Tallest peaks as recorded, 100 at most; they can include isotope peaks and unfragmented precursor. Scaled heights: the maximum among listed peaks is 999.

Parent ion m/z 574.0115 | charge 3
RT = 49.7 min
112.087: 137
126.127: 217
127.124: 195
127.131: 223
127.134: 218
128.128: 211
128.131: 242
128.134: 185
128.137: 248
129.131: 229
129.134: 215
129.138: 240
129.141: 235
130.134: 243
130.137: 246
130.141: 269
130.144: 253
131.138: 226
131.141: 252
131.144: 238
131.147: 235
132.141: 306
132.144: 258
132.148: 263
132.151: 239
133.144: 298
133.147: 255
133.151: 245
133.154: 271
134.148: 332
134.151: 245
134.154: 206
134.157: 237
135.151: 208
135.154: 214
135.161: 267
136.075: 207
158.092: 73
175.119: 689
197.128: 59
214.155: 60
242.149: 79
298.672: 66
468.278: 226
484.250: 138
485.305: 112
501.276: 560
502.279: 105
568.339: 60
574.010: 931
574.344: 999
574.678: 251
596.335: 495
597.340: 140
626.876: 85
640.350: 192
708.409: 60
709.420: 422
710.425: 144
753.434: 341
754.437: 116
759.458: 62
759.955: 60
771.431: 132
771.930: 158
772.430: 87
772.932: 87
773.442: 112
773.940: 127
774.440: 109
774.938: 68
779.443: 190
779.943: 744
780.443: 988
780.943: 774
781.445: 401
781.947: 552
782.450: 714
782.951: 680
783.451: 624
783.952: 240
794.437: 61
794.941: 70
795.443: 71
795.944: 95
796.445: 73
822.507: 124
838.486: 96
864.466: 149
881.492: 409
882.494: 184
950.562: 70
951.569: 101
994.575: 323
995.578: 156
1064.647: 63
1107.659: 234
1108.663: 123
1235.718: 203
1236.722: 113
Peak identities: y1 +R at 175.119; y4 +PTQ at 501.276; y10++ at 626.876; b1 +[TMTpro]-Y at 468.278; b2 +Q at 596.335; b3 +L at 709.420; b4 +L at 822.507; b5 +Q at 950.562; y1-NH3 at 158.092; y4-NH3 at 484.250; y5-NH3 at 640.350; y6-NH3 at 753.434; y7-NH3 at 881.492; y8-NH3 at 994.575; y9-NH3 at 1107.659; y10-NH3 at 1235.718; p-NH3+++ at 568.339; p+++ at 574.010; int QL-CO at 214.155; int QL at 242.149; R-NH3 immonium at 112.087; Y immonium at 136.075; reporter ion at 126.127; reporter ion at 127.124; reporter ion at 127.131; reporter ion at 127.134; reporter ion at 128.128; reporter ion at 128.131; reporter ion at 128.134; reporter ion at 128.137; reporter ion at 129.131; reporter ion at 129.134; reporter ion at 129.138; reporter ion at 129.141; reporter ion at 130.134; reporter ion at 130.137; reporter ion at 130.141; reporter ion at 130.144; reporter ion at 131.138; reporter ion at 131.141; reporter ion at 131.144; reporter ion at 131.147; reporter ion at 132.141; reporter ion at 132.144; reporter ion at 132.148; reporter ion at 132.151; reporter ion at 133.144; reporter ion at 133.147; reporter ion at 133.151; reporter ion at 133.154; reporter ion at 134.148; reporter ion at 134.151; reporter ion at 134.154; reporter ion at 134.157; reporter ion at 135.151; reporter ion at 135.154; reporter ion at 135.161; y4 isotope at 502.279; p+++ isotope at 574.344; p+++ 2nd isotope at 574.678; b2 isotope at 597.340; b3 isotope at 710.425; y6-NH3 isotope at 754.437; y7-NH3 isotope at 882.494; y8-NH3 isotope at 995.578; y9-NH3 isotope at 1108.663; y10-NH3 isotope at 1236.722
Likeliest peptide: [TMTpro]-YQLLQLRPTQR
Certainty: secure, 99%
Modifications: a TMTpro tag on the N-terminus
Bonds covered: 7 of 10
Protein: N-alpha-acetyltransferase 16, NatA auxiliary subunit (NAA16, Q6N069)
Taxon: Homo sapiens

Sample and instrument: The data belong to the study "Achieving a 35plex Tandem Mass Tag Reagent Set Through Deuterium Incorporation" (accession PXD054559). Source organism: Homo sapiens. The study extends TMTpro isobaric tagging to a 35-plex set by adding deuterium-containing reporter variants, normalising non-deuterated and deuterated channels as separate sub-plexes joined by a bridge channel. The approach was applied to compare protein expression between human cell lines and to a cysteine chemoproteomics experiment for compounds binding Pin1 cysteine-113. Recorded for this sample: material: cells. Digestion enzyme: trypsin. Fragmentation type: HCD.